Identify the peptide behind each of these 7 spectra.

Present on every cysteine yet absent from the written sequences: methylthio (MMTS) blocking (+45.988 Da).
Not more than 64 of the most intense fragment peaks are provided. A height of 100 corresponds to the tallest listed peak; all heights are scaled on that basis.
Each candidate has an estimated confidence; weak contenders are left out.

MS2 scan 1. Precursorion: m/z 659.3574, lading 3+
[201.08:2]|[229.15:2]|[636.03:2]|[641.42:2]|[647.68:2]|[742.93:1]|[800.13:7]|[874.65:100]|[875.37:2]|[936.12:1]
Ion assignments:
874.65: y15²⁺
800.13: y14²⁺
201.08: a2
229.15: b2
Suggested sequence: DICNDVLALLDKFLIPK
Reliability: 0.90
Formula: C90H150N20O25S2; Calculated mass: 1975.0522 Da; Error: -0.9 ppm; Matched intensity: 92%; Bonds covered: 2 of 16; Protein: 14-3-3 protein zeta (BEMITA_LOCUS724, A0A7S5HG63); Protein's organism: Bemisia tabaci

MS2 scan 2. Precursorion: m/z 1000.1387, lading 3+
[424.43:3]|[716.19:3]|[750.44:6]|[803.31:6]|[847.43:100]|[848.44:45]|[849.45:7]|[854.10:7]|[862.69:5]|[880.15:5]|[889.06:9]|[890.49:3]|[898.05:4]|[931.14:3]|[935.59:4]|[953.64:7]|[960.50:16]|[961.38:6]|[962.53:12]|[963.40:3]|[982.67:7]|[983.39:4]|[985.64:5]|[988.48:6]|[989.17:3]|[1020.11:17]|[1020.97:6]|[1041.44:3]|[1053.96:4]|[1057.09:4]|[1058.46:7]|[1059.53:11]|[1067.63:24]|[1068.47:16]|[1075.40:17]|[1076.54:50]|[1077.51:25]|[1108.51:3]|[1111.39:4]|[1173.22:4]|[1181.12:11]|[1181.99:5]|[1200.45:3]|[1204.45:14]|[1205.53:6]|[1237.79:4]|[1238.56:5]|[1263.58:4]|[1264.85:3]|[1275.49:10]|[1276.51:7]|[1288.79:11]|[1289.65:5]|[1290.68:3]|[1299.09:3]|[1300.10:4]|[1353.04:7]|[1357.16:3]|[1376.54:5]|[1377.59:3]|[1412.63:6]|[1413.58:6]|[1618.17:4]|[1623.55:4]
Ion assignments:
847.43: y7
1076.54: b18²⁺
848.44: y7+i
1067.63: b18-H2O²⁺
1020.11: b17²⁺
1075.40: y9
960.50: y8
1204.45: y10
962.53: b16²⁺
1288.79: y22²⁺
1181.12: y20²⁺
1275.49: y11
889.06: b15-H2O²⁺
1058.46: y9-NH3
1276.51: y11+i
961.38: y8+i
1412.63: b24²⁺
1205.53: y10+i
1376.54: y12
1263.58: b21²⁺
1057.09: y18²⁺
983.39: b8-NH3
1111.39: b9-H2O
1299.09: b22²⁺
1377.59: y12+i
Suggested sequence: FFQTNFTNEHNELTAEDLPNYANIR
Reliability: 0.99
Formula: C133H192N36O44; Calculated mass: 2997.3893 Da; Error: +1.7 ppm; Matched intensity: 64%; Bonds covered: 12 of 24; Protein: Fibronectin type-III domain-containing protein (BEMITA_LOCUS4345, A0A9P0A811); Protein's organism: Bemisia tabaci

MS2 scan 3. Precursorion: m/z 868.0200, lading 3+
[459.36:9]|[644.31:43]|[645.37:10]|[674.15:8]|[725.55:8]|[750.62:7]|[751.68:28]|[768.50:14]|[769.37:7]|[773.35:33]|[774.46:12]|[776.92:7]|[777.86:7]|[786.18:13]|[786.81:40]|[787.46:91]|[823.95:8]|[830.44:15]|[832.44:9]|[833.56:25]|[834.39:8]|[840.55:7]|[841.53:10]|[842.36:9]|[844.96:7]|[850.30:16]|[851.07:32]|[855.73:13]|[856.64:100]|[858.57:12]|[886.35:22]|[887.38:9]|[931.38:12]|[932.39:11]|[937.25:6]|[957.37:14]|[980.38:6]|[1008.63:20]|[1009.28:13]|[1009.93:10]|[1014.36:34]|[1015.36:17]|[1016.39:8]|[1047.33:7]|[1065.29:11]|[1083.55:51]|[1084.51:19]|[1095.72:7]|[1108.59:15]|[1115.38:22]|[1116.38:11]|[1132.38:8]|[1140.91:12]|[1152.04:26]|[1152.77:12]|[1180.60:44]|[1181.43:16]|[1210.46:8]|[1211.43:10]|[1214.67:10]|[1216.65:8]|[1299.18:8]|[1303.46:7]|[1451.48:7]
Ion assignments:
787.46: y21³⁺
1083.55: y19²⁺
1180.60: y21²⁺
644.31: y5
1014.36: y9
773.35: y6
1152.04: y20²⁺
886.35: y7
1115.38: y10
1015.36: y9+i
768.50: y20³⁺
957.37: y8
1009.28: y18²⁺
858.57: b16²⁺
774.46: y6+i
1140.91: b21²⁺
1116.38: y10+i
1065.29: b9
645.37: y5+i
1214.67: b22²⁺
887.38: y7+i
459.36: y3
1299.18: b11
1216.65: y11
1303.46: y12
1047.33: b9-H2O
937.25: y16²⁺
Suggested sequence: NQGHCGSCWSFSTTGALEGQHFR
Reliability: 0.99
Formula: C108H156N34O34S4; Calculated mass: 2601.0406 Da; Error: -0.9 ppm; Matched intensity: 50%; Bonds covered: 17 of 22; Protein: Cathepsin L (BEMITA_LOCUS4250, A0A9P0A2I1); Protein's organism: Bemisia tabaci

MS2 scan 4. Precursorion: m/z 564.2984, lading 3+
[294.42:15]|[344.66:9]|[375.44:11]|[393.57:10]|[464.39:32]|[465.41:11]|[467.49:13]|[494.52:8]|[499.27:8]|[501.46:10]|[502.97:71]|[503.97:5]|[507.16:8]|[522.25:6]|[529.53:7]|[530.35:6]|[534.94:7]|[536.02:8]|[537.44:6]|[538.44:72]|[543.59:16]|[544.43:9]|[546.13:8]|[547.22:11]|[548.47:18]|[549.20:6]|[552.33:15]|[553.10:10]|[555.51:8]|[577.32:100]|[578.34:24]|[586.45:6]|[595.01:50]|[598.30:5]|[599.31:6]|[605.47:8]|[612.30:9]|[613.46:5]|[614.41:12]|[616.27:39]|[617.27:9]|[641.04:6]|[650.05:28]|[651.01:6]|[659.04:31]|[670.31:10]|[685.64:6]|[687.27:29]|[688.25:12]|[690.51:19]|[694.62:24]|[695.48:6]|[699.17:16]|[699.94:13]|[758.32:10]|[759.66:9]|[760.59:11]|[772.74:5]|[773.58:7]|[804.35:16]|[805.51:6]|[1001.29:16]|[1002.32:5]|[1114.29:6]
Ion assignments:
577.32: y5
538.44: y10²⁺
502.97: y9²⁺
595.01: y11²⁺
616.27: b6
464.39: y4
659.04: y12²⁺
687.27: b7
650.05: b13²⁺ or y12-H2O²⁺
578.34: y5+i
694.62: y13²⁺
690.51: y6
699.17: b14²⁺
804.35: y7
1001.29: b10
467.49: y8²⁺
614.41: b12²⁺
688.25: b7+i
465.41: y4+i
501.46: b10²⁺
670.31: b7-NH3
758.32: b8
617.27: b6+i
605.47: b12-H2O²⁺
805.51: y7+i
599.31: b6-NH3
1114.29: b11
1002.32: b10+i
598.30: b6-H2O
Suggested sequence: GDMAQLAAENIIAVFK
Reliability: 0.99
Formula: C75H123N19O23S; Calculated mass: 1689.8760 Da; Error: -1.5 ppm; Matched intensity: 69%; Bonds covered: 11 of 15; Protein: Glyoxylate reductase/hydroxypyruvate reductase (BEMITA_LOCUS649, A0A9P0EXH2); Protein's organism: Bemisia tabaci

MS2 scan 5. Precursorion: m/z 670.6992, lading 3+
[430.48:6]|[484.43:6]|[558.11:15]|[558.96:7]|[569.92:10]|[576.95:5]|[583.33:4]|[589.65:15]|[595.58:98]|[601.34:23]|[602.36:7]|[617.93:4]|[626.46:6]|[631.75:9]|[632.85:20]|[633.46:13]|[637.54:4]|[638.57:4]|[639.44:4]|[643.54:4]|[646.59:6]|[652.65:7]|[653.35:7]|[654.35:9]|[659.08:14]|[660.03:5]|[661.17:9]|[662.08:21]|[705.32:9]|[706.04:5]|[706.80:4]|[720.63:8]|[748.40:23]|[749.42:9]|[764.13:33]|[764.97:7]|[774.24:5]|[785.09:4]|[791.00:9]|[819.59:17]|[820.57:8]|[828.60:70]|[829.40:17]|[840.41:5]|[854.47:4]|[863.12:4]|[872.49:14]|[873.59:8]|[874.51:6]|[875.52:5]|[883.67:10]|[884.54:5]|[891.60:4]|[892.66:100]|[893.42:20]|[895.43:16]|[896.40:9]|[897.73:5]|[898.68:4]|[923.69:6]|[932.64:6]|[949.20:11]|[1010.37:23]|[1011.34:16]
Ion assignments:
892.66: y16²⁺
595.58: y16³⁺
828.60: y15²⁺
764.13: y14²⁺
748.40: y7
1010.37: y9
601.34: y6
819.59: y15-H2O²⁺
1011.34: y9+i
895.43: y8
872.49: b8
949.20: y17²⁺
569.92: y10²⁺
705.32: b12²⁺
749.42: y7+i
654.35: b6-H2O
631.75: b11²⁺
791.00: b14²⁺
896.40: y8+i
720.63: y13²⁺
873.59: b8+i
602.36: y6+i
626.46: y11²⁺
484.43: b4
932.64: b17²⁺
583.33: y6-H2O
854.47: b8-H2O
Suggested sequence: LLKESTSLKDFFGNPSVK
Reliability: 0.99
Formula: C92H148N22O28; Calculated mass: 2009.0833 Da; Error: -3.8 ppm; Matched intensity: 66%; Bonds covered: 13 of 17; Protein: Oligomycin sensitivity conferral protein (BEMITA_LOCUS4477, A0A9P0A8A5); Protein's organism: Bemisia tabaci

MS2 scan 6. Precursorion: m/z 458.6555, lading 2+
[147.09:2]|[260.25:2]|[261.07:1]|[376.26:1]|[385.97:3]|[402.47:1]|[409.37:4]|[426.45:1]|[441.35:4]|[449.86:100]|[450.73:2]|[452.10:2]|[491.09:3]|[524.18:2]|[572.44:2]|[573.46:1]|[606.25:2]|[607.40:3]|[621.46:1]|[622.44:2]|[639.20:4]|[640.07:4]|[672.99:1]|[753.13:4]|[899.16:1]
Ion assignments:
449.86: precursor-H2O²⁺
640.07: b5-NH3
753.13: b6-NH3
639.20: y5
491.09: b4-NH3
147.09: y1
260.25: y2
Suggested sequence: QCDDCIK
Reliability: 0.99
Formula: C33H57N9O13S4; Calculated mass: 915.2959 Da; Error: +0.6 ppm; Matched intensity: 78%; Bonds covered: 3 of 6; Protein: Uncharacterized protein (BEMITA_LOCUS1867, A0A9P0C8R1); Protein's organism: Bemisia tabaci

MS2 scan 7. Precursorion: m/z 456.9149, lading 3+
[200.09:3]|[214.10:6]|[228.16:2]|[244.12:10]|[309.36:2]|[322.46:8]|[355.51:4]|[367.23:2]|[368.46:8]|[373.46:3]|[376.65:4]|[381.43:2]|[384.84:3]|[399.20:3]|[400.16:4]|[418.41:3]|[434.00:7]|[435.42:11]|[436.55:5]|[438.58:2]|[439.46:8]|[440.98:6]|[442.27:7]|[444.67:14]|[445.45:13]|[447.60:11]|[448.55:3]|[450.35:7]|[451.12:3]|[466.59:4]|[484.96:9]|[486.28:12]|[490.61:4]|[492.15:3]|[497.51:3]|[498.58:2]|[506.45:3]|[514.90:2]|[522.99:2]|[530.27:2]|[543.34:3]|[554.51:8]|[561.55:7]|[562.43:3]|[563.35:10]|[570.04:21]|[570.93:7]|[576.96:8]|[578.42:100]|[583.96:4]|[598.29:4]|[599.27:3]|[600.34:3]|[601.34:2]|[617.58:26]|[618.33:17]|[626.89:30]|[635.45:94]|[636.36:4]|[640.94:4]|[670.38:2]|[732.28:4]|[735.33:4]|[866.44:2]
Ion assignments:
578.42: y10²⁺
635.45: y11²⁺
617.58: y5
486.28: y4
563.35: b10²⁺
244.12: y2
554.51: b10-H2O²⁺
732.28: y6
866.44: b8-NH3
Suggested sequence: VNGRPLDMIEPK
Reliability: 0.99
Formula: C59H101N17O18S; Calculated mass: 1367.7231 Da; Error: -0.2 ppm; Matched intensity: 46%; Bonds covered: 6 of 11; Protein: Small ribosomal subunit protein uS9 (BEMITA_LOCUS5469, A0A9P0A8W6); Protein's organism: Bemisia tabaci

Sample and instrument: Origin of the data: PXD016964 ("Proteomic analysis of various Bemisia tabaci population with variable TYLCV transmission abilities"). Derived from Bemisia tabaci. Whole-body proteomes of nine laboratory-reared whitefly populations from two cryptic species (MEAM1 and MED) differing in their ability to transmit Tomato yellow leaf curl virus were compared. The aim was to find insect and bacterial symbiont proteins associated with efficient virus transmission, with three biological and three technical replicates per population. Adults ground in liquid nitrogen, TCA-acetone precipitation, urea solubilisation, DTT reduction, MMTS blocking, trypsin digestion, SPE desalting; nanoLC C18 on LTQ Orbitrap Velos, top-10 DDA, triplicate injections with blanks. Sample conditions: material: whole adult insects; medium: cotton seedlings. The protease used was trypsin. The experiment used LTQ Orbitrap Velos as its mass spectrometer. Fragment m/z values are accurate only to about 0.5.